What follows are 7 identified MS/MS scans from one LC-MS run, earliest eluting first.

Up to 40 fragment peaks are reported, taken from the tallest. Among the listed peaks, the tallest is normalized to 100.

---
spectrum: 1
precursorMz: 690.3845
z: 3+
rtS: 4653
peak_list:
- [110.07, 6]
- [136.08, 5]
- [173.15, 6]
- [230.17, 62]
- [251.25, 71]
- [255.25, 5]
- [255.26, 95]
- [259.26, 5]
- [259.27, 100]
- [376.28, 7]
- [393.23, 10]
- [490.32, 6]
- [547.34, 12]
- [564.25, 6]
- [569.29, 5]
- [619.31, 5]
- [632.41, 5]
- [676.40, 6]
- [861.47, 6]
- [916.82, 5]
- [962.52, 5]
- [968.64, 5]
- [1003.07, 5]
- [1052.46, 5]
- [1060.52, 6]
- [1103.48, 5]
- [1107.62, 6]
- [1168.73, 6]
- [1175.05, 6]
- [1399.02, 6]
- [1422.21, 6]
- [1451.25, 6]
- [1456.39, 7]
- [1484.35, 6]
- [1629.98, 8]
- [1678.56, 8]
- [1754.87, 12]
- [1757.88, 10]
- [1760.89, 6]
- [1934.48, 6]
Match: (tmt)-YQNK(tmt)DTWQGNK(tmt), good, 90%
Calculated monoisotopic mass: 2068.1310 Da
Protein: Eukaryotic translation initiation factor 3 subunit C (MGAL_10B020145, A0A8B6D4L3)
Fragment annotation:
376.28  y_1+
490.32  y_2+
547.34  y_3+
861.47  y_5+
962.52  y_6+
393.23  b_1+
1107.62  b_5+
1060.52  y_7-NH3+
136.08  imm(Y)
230.17  whole tag

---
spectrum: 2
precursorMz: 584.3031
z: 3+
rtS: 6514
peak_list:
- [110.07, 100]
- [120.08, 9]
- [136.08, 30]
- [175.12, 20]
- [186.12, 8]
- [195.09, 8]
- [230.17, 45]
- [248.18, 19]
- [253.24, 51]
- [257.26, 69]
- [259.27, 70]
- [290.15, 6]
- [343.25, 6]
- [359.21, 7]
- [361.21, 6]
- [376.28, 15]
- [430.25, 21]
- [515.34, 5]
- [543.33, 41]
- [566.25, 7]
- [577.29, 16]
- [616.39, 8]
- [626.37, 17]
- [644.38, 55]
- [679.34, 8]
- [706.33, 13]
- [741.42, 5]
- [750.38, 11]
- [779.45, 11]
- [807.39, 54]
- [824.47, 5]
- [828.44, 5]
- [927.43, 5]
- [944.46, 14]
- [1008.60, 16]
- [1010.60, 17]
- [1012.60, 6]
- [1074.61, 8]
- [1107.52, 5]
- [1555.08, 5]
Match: (tmt)-EALTYHGALFEDR, firm, 99%
Calculated monoisotopic mass: 1749.8889 Da
Protein: Eukaryotic translation initiation factor 4H (MGAL_10B006595, A0A8B6C3A0)
Fragment annotation:
175.12  y_1+
290.15  y_2+
566.25  y_4+
679.34  y_5+
750.38  y_6+
807.39  y_7+
944.46  y_8+
1107.52  y_9+
359.21  b_1+
430.25  b_2+
543.33  b_3+
644.38  b_4+
927.43  y_8-NH3+
626.37  b_4-H2O+
515.34  a_3+
616.39  a_4+
195.09  int HG
110.07  imm(H)
120.08  imm(F)
136.08  imm(Y)
230.17  whole tag

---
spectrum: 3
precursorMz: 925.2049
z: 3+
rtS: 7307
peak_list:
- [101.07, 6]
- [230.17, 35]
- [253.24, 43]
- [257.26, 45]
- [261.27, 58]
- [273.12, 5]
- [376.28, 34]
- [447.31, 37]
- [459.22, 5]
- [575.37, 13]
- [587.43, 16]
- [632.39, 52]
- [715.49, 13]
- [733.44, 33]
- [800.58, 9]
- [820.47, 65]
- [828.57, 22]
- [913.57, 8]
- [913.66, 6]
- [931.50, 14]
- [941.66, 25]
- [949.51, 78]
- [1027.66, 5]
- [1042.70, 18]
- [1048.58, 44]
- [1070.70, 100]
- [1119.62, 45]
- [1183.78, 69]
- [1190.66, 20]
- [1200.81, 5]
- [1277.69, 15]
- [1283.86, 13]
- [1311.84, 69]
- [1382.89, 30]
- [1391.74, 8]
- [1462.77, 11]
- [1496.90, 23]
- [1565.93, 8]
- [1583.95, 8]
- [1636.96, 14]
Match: (tmt)-K(tmt)QLLELQANSAAVESTGQAK(tmt), firm, 99%
Calculated monoisotopic mass: 2772.5954 Da
Protein: Major vault protein (MGAL_10B062589, A0A8B6C847)
Fragment annotation:
376.28  y_1+
447.31  y_2+
575.37  y_3+
632.39  y_4+
733.44  y_5+
820.47  y_6+
949.51  y_7+
1048.58  y_8+
1119.62  y_9+
1190.66  y_10+
1277.69  y_11+
1391.74  y_12+
1462.77  y_13+
587.43  b_1+
715.49  b_2+
828.57  b_3+
941.66  b_4+
1070.70  b_5+
1183.78  b_6+
1311.84  b_7+
1382.89  b_8+
1583.95  b_10+
931.50  y_7-H2O+
1565.93  b_10-H2O+
1636.96  b_11-H2O+
800.58  a_3+
913.66  a_4+
1042.70  a_5+
273.12  int ANS
101.07  imm(Q)
230.17  whole tag

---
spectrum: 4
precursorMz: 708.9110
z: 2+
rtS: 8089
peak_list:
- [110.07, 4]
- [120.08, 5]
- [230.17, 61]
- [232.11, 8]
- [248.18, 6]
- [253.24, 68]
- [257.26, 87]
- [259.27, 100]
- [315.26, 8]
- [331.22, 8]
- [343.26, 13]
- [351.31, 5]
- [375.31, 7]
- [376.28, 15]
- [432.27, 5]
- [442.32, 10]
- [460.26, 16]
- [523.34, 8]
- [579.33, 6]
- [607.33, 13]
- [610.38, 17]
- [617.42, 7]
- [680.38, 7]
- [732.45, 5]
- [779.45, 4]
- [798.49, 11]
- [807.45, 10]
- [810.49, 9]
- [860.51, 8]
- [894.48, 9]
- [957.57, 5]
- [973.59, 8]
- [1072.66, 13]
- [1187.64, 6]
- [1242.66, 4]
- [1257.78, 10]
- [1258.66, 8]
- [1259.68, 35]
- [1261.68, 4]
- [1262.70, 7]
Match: (tmt)-TEFTVSFK(tmt), firm, 99%
Calculated monoisotopic mass: 1415.8066 Da
Protein: Filamin (MGAL_10B076693, A0A8B6H907)
Fragment annotation:
376.28  y_1+
523.34  y_2+
610.38  y_3+
810.49  y_5+
957.57  y_6+
331.22  b_1+
460.26  b_2+
607.33  b_3+
807.45  b_5+
894.48  b_6+
432.27  a_2+
579.33  a_3+
779.45  a_5+
120.08  imm(F)
230.17  whole tag

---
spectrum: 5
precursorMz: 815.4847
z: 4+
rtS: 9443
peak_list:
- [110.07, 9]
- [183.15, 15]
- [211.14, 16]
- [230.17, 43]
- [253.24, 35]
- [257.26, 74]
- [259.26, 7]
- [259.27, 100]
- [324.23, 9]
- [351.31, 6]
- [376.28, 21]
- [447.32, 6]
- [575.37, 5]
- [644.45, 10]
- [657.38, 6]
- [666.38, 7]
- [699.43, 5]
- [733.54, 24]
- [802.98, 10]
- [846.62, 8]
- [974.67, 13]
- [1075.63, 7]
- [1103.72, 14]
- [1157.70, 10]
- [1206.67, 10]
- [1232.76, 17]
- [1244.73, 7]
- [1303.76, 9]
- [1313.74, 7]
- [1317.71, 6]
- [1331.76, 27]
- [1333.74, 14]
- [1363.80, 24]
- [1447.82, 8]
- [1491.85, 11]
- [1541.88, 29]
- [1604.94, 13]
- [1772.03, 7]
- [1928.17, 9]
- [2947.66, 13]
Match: (tmt)-GK(tmt)PSSIESSPIILQMEEQIK(tmt)K(tmt), firm, 99%
Calculated monoisotopic mass: 3257.9080 Da
Protein: Superoxide dismutase, Cu-Zn family (MGAL_10B006249, A0A8B6H5V4)
Fragment annotation:
376.28  y_1+
733.54  y_2+
846.62  y_3+
974.67  y_4+
1103.72  y_5+
1232.76  y_6+
1363.80  y_7+
1491.85  y_8+
1604.94  y_9+
802.98  y_9++
1928.17  y_12+
644.45  b_2+
1157.70  b_7+
1244.73  b_8+
1331.76  b_9+
666.38  b_9++
1541.88  b_11+
1313.74  b_9-H2O+
657.38  b_9-H2O++
1303.76  a_9+
324.23  int PII
230.17  whole tag

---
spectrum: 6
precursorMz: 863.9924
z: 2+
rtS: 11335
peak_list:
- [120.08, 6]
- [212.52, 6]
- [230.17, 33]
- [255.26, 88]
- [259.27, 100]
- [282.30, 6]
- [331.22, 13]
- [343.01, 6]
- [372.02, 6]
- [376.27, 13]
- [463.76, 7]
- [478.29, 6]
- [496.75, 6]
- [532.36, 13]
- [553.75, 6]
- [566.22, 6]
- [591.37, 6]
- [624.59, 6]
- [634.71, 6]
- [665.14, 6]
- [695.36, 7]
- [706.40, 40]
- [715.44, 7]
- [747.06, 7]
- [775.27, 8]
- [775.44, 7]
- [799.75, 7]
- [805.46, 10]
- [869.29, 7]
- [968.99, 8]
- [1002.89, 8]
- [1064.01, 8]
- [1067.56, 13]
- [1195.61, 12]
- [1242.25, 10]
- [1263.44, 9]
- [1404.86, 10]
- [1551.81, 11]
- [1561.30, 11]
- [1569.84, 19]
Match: (tmt)-TFLDVFDQGVK(tmt), firm, 99%
Calculated monoisotopic mass: 1725.9707 Da
Protein: EF-hand domain-containing protein (MGAL_10B082737, A0A8B6EM03)
Fragment annotation:
376.27  y_1+
532.36  y_3+
775.44  y_5+
331.22  b_1+
478.29  b_2+
591.37  b_3+
706.40  b_4+
805.46  b_5+
1067.56  b_7+
1195.61  b_8+
120.08  imm(F)
230.17  whole tag

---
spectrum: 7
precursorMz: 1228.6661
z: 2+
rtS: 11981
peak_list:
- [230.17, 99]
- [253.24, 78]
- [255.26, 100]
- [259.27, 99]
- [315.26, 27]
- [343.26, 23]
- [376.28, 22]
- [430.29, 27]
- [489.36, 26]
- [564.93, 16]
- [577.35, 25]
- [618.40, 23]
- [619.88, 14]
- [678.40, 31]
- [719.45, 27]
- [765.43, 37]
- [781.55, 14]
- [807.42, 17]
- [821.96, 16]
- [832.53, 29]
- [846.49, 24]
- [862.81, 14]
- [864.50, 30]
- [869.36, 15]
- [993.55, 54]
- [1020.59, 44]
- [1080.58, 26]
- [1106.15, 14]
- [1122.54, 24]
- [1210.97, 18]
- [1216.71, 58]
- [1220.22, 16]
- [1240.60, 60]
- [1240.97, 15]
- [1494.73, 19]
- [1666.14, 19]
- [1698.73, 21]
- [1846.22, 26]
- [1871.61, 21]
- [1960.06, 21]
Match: (tmt)-ISFTSVESC(cam)PVGMITELK(tmt), firm, 99%
Calculated monoisotopic mass: 2455.3108 Da
Protein: Filamin (MGAL_10B000650, A0A8B6DL76)
Fragment annotation:
376.28  y_1+
489.36  y_2+
618.40  y_3+
719.45  y_4+
832.53  y_5+
1020.59  y_7+
1216.71  y_9+
343.26  b_1+
430.29  b_2+
577.35  b_3+
678.40  b_4+
765.43  b_5+
864.50  b_6+
993.55  b_7+
1080.58  b_8+
1240.60  b_9+
846.49  b_6-H2O+
315.26  a_1+
230.17  whole tag

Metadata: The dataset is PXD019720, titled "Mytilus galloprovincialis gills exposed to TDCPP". Sampled organism(s): Mytilus galloprovincialis. The sample: run type: fraction series; material: gills; mixed conditions: control, solvent control (acetone) and TDCPP 10 µg/L at 7 and 28 days; extract: high pH reversed-phase peptide fraction; fraction: fraction 6. Protease: trypsin. Run on LTQ Orbitrap Elite.